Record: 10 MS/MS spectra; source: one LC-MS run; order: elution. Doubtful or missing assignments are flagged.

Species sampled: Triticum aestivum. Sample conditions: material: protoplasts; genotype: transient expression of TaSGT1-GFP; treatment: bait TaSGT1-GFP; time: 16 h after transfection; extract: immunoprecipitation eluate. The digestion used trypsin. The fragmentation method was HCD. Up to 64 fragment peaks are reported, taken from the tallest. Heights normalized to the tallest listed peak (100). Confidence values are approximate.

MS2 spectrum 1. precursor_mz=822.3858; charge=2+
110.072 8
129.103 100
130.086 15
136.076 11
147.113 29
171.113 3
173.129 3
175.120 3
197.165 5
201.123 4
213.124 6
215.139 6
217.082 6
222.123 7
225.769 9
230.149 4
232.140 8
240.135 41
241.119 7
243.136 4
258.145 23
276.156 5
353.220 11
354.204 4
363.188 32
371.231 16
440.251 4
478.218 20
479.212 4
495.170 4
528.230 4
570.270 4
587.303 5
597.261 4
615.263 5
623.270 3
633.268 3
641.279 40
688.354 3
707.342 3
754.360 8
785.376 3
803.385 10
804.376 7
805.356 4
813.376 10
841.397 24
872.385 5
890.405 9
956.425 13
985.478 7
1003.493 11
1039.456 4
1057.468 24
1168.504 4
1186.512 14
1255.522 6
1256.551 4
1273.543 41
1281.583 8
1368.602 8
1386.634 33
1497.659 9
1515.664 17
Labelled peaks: 147.113 y1 +K | 276.156 y2 +E | 363.188 y3 +S | 478.218 y4 +D | 641.279 y5 +Y | 754.360 y6 +I | 841.397 y7 +S | 956.425 y8 +D | 1057.468 y9 +T | 1186.512 y10 +E | 1273.543 y11 +S | 1386.634 y12 +L | 1515.664 y13 +E | 258.145 b2 +KE | 371.231 b3 +L | 587.303 b5 +SE | 688.354 b6 +T | 803.385 b7 +D | 890.405 b8 +S | 1003.493 b9 +I | 1281.583 b11 +YD | 1368.602 b12 +S | 1497.659 b13 +E | 129.103 y1-18 | 130.086 y1-17 | 623.270 y5-18 | 1039.456 y9-18 | 1168.504 y10-18 | 1255.522 y11-18 | 240.135 b2-18 | 241.119 b2-17 | 353.220 b3-18 | 354.204 b3-17 | 440.251 b4-18 | 570.270 b5-17 | 785.376 b7-18 | 872.385 b8-18 | 985.478 b9-18 | 230.149 a2 | 813.376 precursor-18(2+) | 173.129 internal LS-28 | 201.123 internal LS | 215.139 internal EL-28 | 217.082 internal SE | 243.136 internal EL | 479.212 internal DSIY | 495.170 internal YDSE | 136.076 immonium Y
Ranked matches:
#1 KELSETDSIYDSEK (0.99)
Monoisotopic mass: 1642.7574 Da | Precursor mass error: -0.2 ppm | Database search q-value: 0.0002 | Measured neutral mass: 1642.757 Da | Order not fixed by the main ion series: none

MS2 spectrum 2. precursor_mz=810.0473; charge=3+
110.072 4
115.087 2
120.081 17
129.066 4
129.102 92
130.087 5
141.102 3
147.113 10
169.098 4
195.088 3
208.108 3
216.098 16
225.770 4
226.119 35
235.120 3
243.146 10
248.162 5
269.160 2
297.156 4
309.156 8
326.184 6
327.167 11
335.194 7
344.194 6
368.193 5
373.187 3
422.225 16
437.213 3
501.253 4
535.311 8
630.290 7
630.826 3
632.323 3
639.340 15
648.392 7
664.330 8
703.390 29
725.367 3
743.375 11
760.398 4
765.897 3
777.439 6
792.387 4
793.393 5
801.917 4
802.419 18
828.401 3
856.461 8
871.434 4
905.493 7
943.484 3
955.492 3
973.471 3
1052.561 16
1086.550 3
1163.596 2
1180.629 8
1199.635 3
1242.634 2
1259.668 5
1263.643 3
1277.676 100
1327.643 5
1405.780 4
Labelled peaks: 147.113 y1 +K | 955.492 y9 | 1327.643 y12 +PQM(ox) | 664.330 y12(2+) | 792.387 y16(2+) | 871.434 y18(2+) +SA | 129.102 y1-18 | 130.087 y1-17 | 1263.643 y12-64 | 632.323 y12-64(2+) | 110.072 immonium H | 120.081 immonium F
Ranked matches:
#1 DGFPAGAASAAGGAPQM(ox)GHSSALQQK (0.60)
#2 something else (0.40)
Measured neutral mass: 2427.120 Da

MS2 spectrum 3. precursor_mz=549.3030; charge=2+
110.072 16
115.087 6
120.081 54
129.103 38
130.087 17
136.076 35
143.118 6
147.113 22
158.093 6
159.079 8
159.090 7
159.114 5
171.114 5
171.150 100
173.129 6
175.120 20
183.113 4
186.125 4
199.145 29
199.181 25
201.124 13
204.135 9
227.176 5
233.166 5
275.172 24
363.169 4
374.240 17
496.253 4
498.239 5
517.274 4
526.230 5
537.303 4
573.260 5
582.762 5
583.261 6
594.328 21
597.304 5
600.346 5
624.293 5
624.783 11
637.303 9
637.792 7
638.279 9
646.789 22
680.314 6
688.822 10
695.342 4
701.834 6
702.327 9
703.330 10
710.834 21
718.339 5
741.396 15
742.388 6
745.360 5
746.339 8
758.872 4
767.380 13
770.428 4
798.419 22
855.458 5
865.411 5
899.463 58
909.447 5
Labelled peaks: 147.113 y1 +K | 275.172 y3 +GA | 374.240 y4 +V | 537.303 y5 +Y | 594.328 y6 +G | 741.396 y7 +F | 798.419 y8 +G | 899.463 y9 +T | 199.145 b2 +VV | 129.103 y1-18 | 130.087 y1-17 | 201.124 y2-17 | 171.150 a2 | 159.079 internal TG | 363.169 internal TGFG | 120.081 immonium F | 136.076 immonium Y
Ranked matches:
#1 VVTGFGYVGAK (0.99)
Monoisotopic mass: 1096.5917 Da | Precursor mass error: -0.2 ppm | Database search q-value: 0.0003 | Measured neutral mass: 1096.591 Da | Order not fixed by the main ion series: G9-A10

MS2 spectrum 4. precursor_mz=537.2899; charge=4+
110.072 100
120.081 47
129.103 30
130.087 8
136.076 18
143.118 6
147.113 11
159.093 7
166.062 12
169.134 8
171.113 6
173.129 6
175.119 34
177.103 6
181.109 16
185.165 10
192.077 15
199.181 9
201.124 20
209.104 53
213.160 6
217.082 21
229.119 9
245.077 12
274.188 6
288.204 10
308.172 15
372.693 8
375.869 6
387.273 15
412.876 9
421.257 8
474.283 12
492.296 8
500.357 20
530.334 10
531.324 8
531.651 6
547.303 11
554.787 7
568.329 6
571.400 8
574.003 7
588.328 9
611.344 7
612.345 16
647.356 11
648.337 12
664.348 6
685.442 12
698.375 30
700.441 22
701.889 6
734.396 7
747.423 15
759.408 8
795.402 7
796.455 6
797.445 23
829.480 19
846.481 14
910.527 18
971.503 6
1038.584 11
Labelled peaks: 175.119 y1 +R | 288.204 y2 +L | 474.283 y3 +W | 611.344 y4 +H | 698.375 y5 +S | 797.445 y6 +V | 910.527 y7 +L | 1038.584 y8 +Q | 588.328 y9(2+) +H | 701.889 y12(2+) +AGV | 759.408 y13(2+) +D | 209.104 b2 +AH | 308.172 b3 +V | 421.257 b4 +L | 492.296 b5 +A | 372.693 b7(2+) +HD | 971.503 b10 +AGV | 554.787 b11(2+) +H | 412.876 b12(3+) +Q | 181.109 a2 | 185.165 internal VL-28 | 213.160 internal VL | 110.072 immonium H | 159.093 immonium W
Ranked matches:
#1 AHVLAHDAGVHQLVSHWLR (0.99)
Monoisotopic mass: 2145.1344 Da | Precursor mass error: -1.8 ppm | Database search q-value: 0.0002 | Measured neutral mass: 2145.130 Da | Order not fixed by the main ion series: A1-H2, A8-V10

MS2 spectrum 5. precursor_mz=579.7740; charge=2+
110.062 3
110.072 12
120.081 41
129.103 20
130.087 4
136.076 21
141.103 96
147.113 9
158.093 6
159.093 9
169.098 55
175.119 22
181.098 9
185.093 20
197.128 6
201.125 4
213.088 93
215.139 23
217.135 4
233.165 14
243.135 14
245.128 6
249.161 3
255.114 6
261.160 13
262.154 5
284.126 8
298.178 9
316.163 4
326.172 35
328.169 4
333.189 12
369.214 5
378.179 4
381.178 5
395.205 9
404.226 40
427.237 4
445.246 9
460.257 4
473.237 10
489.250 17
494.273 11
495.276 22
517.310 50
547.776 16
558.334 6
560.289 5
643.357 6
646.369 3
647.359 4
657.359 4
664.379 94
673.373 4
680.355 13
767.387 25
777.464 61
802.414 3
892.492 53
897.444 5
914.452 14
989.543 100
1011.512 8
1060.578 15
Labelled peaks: 175.119 y1 +R | 395.205 y3 +YG | 494.273 y4 +V | 680.355 y5 +W | 767.387 y6 +S | 914.452 y7 +F | 1011.512 y8 +P | 158.093 y1-17 | 378.179 y3-17 | 181.098 b2-64 | 328.169 b3-64 | 547.776 precursor-64(2+) | 120.081 immonium F | 136.076 immonium Y | 159.093 immonium W
Ranked matches:
#1 M(ox)PFSWVYGR (0.90)
Monoisotopic mass: 1157.5328 Da | Precursor mass error: +0.6 ppm | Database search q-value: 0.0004 | Measured neutral mass: 1157.533 Da | Order not fixed by the main ion series: Y7-G8

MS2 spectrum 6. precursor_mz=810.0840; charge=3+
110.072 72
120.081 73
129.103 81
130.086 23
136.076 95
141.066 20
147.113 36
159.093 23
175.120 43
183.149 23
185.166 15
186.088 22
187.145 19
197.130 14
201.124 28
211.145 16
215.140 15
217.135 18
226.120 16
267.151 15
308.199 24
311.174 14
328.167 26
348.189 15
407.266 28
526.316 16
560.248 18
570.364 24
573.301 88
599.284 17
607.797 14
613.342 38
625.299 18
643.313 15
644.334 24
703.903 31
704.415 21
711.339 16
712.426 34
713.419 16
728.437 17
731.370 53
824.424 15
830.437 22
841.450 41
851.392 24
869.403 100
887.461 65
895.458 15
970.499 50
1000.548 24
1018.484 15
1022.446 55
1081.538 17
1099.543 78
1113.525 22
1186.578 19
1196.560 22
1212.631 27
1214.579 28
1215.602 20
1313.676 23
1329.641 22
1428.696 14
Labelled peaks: 147.113 y1 +K | 348.189 y4 +GSG | 573.301 y6 +PQ | 644.334 y7 +A | 731.370 y8 +S | 830.437 y9 +V | 887.461 y10 +G | 1000.548 y11 +I | 703.903 y15(2+) | 1022.446 b9 | 560.248 b10(2+) +P | 1329.641 b12 +PL | 1428.696 b13 +V | 129.103 y1-18 | 130.086 y1-17 | 308.199 internal IPP | 407.266 internal PPLV | 136.076 immonium Y
Ranked matches:
#1 SKYNDGDEIPPLVIGVSAPQGSGK (0.90)
Monoisotopic mass: 2427.2282 Da | Precursor mass error: +0.8 ppm | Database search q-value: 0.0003 | Measured neutral mass: 2427.230 Da | Order not fixed by the main ion series: S1-I9, P11-L12, P19-Q20, G21-G23

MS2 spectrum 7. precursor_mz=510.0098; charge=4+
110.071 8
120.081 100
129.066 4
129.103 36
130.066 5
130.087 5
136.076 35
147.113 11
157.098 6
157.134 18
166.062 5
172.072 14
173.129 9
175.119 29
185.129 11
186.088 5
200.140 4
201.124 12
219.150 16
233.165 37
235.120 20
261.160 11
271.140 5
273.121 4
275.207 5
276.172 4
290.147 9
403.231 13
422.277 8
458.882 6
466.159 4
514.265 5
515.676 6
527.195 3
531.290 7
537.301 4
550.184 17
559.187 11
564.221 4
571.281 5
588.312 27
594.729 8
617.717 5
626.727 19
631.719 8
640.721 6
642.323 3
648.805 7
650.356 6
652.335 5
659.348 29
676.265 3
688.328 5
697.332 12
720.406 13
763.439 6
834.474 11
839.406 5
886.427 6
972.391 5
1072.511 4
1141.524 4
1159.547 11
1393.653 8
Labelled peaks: 147.113 y1 +K | 275.207 y2 +K | 422.277 y3 +F | 537.301 y4 +D | 652.335 y5 +D | 886.427 y7 +SF | 1072.511 y8 +W | 1159.547 y9 +S | 648.805 y10(2+) +H | 1393.653 y11 +P | 697.332 y11(2+) | 839.406 y14(2+) +GNI | 261.160 b2 +LF | 531.290 b5 +VGN | 129.103 y1-18 | 130.087 y1-17 | 1141.524 y9-18 | 688.328 y11-18(2+) | 514.265 b5-17 | 233.165 a2 | 271.140 internal VGN | 110.071 immonium H | 120.081 immonium F
Ranked matches:
#1 LFVGNIPHSWSFDDFKK (0.99)
Monoisotopic mass: 2036.0156 Da | Precursor mass error: -2.7 ppm | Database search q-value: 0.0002 | Measured neutral mass: 2036.010 Da | Order not fixed by the main ion series: L1-F2, G4-N5, S11-F12

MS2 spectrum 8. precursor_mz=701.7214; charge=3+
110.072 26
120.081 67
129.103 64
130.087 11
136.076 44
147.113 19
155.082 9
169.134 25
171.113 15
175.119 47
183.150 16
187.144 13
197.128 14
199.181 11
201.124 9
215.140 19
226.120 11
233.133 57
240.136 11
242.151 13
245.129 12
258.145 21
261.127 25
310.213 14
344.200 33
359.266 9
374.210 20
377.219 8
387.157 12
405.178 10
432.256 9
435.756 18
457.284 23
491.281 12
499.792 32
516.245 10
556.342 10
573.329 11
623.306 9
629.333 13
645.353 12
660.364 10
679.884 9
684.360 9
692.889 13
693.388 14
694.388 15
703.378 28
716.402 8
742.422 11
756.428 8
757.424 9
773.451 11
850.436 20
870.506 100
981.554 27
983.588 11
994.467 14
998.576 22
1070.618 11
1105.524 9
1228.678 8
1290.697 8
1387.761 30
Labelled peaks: 147.113 y1 +K | 432.256 y3 +RE | 660.364 y5 +LD | 773.451 y6 +L | 870.506 y7 +P | 435.756 y7(2+) | 983.588 y8 +I | 1070.618 y9 +S | 1290.697 y11 +GY | 1387.761 y12 +P | 694.388 y12(2+) | 261.127 b2 +M(ox)I | 374.210 b3 +I | 716.402 b6 +TLQ | 129.103 y1-18 | 130.087 y1-17 | 258.145 y2-18 | 756.428 y6-17 | 197.128 b2-64 | 310.213 b3-64 | 233.133 a2 | 405.178 internal PGYS | 136.076 immonium Y
Ranked matches:
#1 M(ox)IITLQPGYSIPLLDREK (0.99)
Monoisotopic mass: 2102.1446 Da | Precursor mass error: -1.0 ppm | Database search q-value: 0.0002 | Measured neutral mass: 2102.142 Da | Order not fixed by the main ion series: M1-I2, T4-Q6, G8-Y9, L14-D15, R16-E17

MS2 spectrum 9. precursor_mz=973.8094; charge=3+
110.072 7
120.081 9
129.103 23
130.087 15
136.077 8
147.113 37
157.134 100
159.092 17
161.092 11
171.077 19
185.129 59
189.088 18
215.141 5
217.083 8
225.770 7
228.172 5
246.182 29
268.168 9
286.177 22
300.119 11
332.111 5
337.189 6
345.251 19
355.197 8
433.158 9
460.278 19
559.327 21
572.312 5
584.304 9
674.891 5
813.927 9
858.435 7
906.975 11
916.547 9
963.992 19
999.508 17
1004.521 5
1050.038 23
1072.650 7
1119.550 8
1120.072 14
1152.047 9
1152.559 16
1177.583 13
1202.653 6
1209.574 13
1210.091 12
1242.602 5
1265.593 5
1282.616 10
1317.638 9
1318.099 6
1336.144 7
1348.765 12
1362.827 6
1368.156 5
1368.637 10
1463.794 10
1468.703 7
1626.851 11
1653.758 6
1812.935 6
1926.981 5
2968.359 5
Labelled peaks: 147.113 y1 +K | 246.182 y2 +V | 345.251 y3 +V | 460.278 y4 +D | 916.547 y8 | 1072.650 y9 +R | 1348.765 y11 +FE | 674.891 y11(2+) | 1463.794 y12 +D | 1626.851 y13 +Y | 813.927 y13(2+) | 1812.935 y14 +W | 906.975 y14(2+) | 1926.981 y15 +N | 963.992 y15(2+) | 999.508 y16(2+) +A | 1050.038 y17(2+) +T | 1152.047 y19(2+) +GM(ox) | 1209.574 y20(2+) +D | 1317.638 y22(2+) +SE | 1368.156 y23(2+) +T | 185.129 b2 +AI | 286.177 b3 +T | 129.103 y1-18 | 130.087 y1-17 | 228.172 y2-18 | 1120.072 y19-64(2+) | 1177.583 y20-64(2+) | 1265.593 y21-17(2+) | 1336.144 y23-64(2+) | 268.168 b3-18 | 355.197 b4-18 | 157.134 a2 | 161.092 internal TS-28 | 171.077 internal TS-18 | 189.088 internal TS | 215.141 internal IT | 217.083 internal SE | 332.111 internal SED | 433.158 internal TSED | 572.312 internal PFLVD | 120.081 immonium F | 136.077 immonium Y | 159.092 immonium W | 1152.559 y19(2+) iso1
Ranked matches:
#1 AITSEDGM(ox)TANWYDFERPFLVDVVK (0.90)
Monoisotopic mass: 2918.3797 Da | Precursor mass error: +9.1 ppm | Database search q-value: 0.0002 | Measured neutral mass: 2918.406 Da | Order not fixed by the main ion series: A1-I2, S4-E5, G7-M8, F15-E16, P18-V21

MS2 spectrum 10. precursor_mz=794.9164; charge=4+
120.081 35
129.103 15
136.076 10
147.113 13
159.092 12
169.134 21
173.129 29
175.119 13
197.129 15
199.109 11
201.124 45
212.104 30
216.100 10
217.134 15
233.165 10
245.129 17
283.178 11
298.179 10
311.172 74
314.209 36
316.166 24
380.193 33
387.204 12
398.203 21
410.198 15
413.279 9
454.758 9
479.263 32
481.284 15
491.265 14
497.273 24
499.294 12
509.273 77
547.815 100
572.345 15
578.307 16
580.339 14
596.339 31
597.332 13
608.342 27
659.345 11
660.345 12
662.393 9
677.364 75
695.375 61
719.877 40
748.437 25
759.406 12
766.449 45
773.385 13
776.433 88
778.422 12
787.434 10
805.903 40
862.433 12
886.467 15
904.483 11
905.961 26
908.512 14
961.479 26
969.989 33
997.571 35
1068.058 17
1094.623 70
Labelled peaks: 175.119 y1 +R | 908.512 y7 | 454.758 y7(2+) | 719.877 y13(2+) | 805.903 y15(2+) +GD | 905.961 y17(2+) +SL | 969.989 y18(2+) +Q | 1068.058 y20(2+) +PV | 201.124 b2 +SL | 314.209 b3 +L | 413.279 b4 +V | 961.479 y18-17(2+) | 173.129 a2 | 311.172 internal NPV | 120.081 immonium F | 136.076 immonium Y | 159.092 immonium W
Ranked matches:
#1 SLLVWDLTNPVQSLGDGTVGTDYAVPFRR (0.90)
Monoisotopic mass: 3175.6302 Da | Precursor mass error: +2.0 ppm | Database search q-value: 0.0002 | Measured neutral mass: 3175.636 Da | Order not fixed by the main ion series: S1-L2, W5-N9, P10-V11, S13-L14, G15-D16, G17-D22, Y23-R28